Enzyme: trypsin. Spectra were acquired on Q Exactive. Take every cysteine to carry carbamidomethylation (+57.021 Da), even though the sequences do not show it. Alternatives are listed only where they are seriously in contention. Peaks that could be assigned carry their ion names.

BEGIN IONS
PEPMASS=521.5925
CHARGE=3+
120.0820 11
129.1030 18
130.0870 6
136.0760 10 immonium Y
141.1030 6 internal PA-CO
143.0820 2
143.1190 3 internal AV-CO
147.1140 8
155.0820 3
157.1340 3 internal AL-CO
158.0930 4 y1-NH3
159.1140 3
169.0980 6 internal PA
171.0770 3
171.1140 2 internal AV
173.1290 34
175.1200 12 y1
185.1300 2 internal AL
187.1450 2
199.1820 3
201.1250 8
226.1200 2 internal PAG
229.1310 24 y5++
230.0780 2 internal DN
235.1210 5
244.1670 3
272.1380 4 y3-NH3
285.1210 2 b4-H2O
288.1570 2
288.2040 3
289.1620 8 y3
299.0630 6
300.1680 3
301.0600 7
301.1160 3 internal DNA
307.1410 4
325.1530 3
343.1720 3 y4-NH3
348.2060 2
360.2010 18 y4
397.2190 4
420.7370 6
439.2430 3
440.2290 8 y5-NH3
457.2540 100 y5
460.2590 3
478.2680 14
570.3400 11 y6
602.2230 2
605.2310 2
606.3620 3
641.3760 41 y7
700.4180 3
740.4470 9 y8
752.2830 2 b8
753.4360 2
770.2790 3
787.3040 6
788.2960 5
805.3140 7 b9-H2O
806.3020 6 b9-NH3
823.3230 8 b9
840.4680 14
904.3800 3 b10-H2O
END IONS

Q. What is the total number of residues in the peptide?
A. Residue count: 17.

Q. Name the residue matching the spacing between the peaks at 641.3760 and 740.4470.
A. The residue matching the gap of 99.0710 is valine (V), residue mass 99.0684.

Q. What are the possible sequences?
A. GGSTGYDNAVALPAGGR
Assignment confidence: 99%
Lower-ranked matches: none